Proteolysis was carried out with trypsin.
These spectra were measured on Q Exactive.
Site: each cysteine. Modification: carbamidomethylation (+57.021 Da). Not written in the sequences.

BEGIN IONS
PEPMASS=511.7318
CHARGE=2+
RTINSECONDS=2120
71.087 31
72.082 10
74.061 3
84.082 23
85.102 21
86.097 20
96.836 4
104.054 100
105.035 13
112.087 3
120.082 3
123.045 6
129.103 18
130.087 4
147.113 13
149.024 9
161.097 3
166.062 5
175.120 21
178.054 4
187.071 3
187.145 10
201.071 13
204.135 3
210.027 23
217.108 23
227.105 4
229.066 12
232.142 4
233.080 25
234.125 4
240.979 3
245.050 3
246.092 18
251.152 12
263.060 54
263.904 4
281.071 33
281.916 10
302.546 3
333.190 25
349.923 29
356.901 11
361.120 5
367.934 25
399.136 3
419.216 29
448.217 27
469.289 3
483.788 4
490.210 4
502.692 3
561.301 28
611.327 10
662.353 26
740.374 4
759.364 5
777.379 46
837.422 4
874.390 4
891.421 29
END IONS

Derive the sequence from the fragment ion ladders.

The precursor ion at m/z 511.7318 carries charge 2+, so its neutral mass is 1021.449 Da.

The y ladder begins at 19.018 (water plus a proton) and is read from the C-terminus:
y1 175.120: +156.102 = R
y3 333.190: +158.070 = a mass that would fit A + S, or G + T
y4 448.217: +115.027 = D
y5 561.301: +113.084 = L/I
y6 662.353: +101.052 = T
y7 777.379: +115.026 = D
y8 891.421: +114.042 = N
Subtract the last y ion from the whole peptide (MH+): 131.04 = M

Starting from a proton (1.007), the b series reads from the N-terminus:
b2 246.092: +245.085 = a mass that would fit M + N
b3 361.120: +115.028 = D

Putting the steps together: MNDTLD[158.070]R. This is not a full sequence. L = Leu or Ile.

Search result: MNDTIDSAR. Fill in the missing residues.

- SA: calculated 158.069, observed 158.070
The peptide's calculated mass is 1021.450 Da.

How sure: almost certain, 99%
Annotation: 74.061 -> immonium T | 86.097 -> immonium L/I | 104.054 -> immonium M | 112.087 -> immonium R-NH3 | 175.120 -> y1+ | 229.066 -> b2-NH3+ | 246.092 -> b2+ | 333.190 -> y3+ | 361.120 -> b3+ | 448.217 -> y4+ | 561.301 -> y5+ | 662.353 -> y6+ | 759.364 -> y7-H2O+ | 777.379 -> y7+ | 874.390 -> y8-NH3+ | 891.421 -> y8+